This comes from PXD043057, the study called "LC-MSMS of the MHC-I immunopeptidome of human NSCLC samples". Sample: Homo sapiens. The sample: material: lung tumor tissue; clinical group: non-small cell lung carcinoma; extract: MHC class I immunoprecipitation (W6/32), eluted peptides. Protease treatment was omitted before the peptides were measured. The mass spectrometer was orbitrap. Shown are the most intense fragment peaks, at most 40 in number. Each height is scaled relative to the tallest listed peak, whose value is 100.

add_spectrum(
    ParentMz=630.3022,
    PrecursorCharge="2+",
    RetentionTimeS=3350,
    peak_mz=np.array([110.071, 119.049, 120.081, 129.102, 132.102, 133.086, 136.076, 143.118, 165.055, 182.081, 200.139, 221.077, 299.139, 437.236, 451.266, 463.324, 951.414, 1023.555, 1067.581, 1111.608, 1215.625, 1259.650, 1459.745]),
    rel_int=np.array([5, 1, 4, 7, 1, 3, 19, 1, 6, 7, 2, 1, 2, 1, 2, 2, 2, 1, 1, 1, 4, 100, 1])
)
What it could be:
  KFLEETNCLY | toss-up, 60%
  none of these | toss-up, 40%
Labelled peaks: 136.076 Imm-Y; 182.081 y1; 120.081 Imm-F